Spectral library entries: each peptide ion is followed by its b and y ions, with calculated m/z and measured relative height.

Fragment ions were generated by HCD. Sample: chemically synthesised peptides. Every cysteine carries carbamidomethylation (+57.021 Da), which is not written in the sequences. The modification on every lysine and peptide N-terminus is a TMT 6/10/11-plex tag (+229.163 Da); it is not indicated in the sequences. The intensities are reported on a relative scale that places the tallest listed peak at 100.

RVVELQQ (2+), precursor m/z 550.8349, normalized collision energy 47
147.076 30 y1
357.229 100 b4^2
386.271 29 b1
413.771 9 b5^2
477.800 6 b6^2
485.340 6 b2
584.408 15 b3
713.451 68 b4
826.535 10 b5

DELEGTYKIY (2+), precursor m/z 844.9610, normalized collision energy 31
345.197 19 b1
474.240 33 b2
587.324 20 b3
652.423 17 y3
697.882 100 b8^2
716.366 36 b4
754.424 69 b9^2
773.388 10 b5
815.486 14 y4
874.436 16 b6
916.534 6 y5
973.556 37 y6
1037.499 14 b7
1102.598 20 y7
1215.682 17 y8
1344.725 15 y9

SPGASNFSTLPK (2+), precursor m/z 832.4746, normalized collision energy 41
317.202 42 b1
376.276 26 y1
471.276 9 b3
473.328 100 y2
542.314 12 b4
586.413 8 y3
629.346 8 b5
687.460 4 y4
743.389 16 b6
774.492 8 y5
890.457 8 b7
921.561 3 y6
977.489 9 b8
1078.537 8 b9
1122.636 1 y8
1191.621 4 b10
1347.747 2 y11

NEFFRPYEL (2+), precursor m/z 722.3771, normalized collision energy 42
132.102 7 y1
344.213 40 b1
424.208 5 y3
462.250 20 b5^2
473.256 97 b2
510.777 3 b6^2
521.261 19 y4
620.324 100 b3
656.830 4 b8^2
677.362 7 y5
767.393 32 b4
824.430 6 y6
971.499 14 y7
1100.541 7 y8

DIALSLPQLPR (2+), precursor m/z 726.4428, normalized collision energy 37
175.119 13 y1
272.172 34 y2
345.197 100 b1
385.256 9 y3
458.281 41 b2
513.314 2 y4
529.318 54 b3
610.367 44 y5
642.402 41 b4
723.451 16 y6
729.434 66 b5
810.483 39 y7
842.518 62 b6
923.567 30 y8
939.571 2 b7
994.604 55 y9
1067.630 20 b8
1107.688 57 y10
1180.714 8 b9

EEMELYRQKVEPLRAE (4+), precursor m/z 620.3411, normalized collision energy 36
148.060 31 y1
219.098 23 y2
359.213 8 b1
488.255 38 b2
555.973 8 b9^3
577.675 100 y12^3
585.336 62 y5
585.856 23 y8^2
588.995 15 b10^3
590.797 15 b7^2
619.296 23 b3
632.010 92 b11^3
649.885 38 y9^2
664.370 31 y14^3
702.055 31 b13^3
707.384 15 y15^3
714.378 8 y6
813.446 15 y7
861.423 23 b5

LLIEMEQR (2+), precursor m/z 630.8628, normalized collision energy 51
175.119 70 y1
303.178 48 y2
343.254 100 b1
432.220 3 y3
456.338 99 b2
563.261 14 y4
569.422 42 b3
692.303 4 y5
698.465 38 b4
805.387 3 y6
829.505 2 b5
918.471 3 y7

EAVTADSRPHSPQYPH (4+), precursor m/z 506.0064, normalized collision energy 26
156.077 29 y1
253.130 29 y2
321.156 71 y5^2
364.672 29 y6^2
402.532 64 y10^3
416.193 7 y3
430.250 79 b2
431.896 29 b10^3
460.907 57 b11^3
464.553 14 y12^3
498.236 57 y13^3
529.318 100 b3
535.944 14 b13^3
590.299 14 b14^3
603.294 29 y10^2
630.366 21 b4
641.304 36 y5
647.341 43 b10^2
660.808 50 y11^2
690.857 36 b11^2
696.326 57 y12^2
746.850 36 y13^2
816.430 29 b6

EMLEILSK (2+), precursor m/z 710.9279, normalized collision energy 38
359.213 74 b1
376.276 41 y1
463.308 67 y2
490.253 63 b2
576.392 59 y3
603.337 41 b3
689.476 41 y4
732.380 100 b4
818.518 30 y5
845.464 52 b5
931.603 19 y6
958.548 26 b6
1045.580 7 b7
1062.643 19 y7

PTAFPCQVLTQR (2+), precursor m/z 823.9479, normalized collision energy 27
175.119 40 y1
303.178 9 y2
404.225 12 y3
428.271 33 b2
499.308 67 b3
517.309 10 y4
616.378 5 y5
646.376 100 b4
744.436 4 y6
903.460 5 b6
904.467 4 y7
1001.520 55 y8
1031.518 9 b7
1130.587 9 b8
1148.588 19 y9
1219.625 9 y10
1243.671 8 b9
1320.673 6 y11
1344.718 3 b10
1472.777 4 b11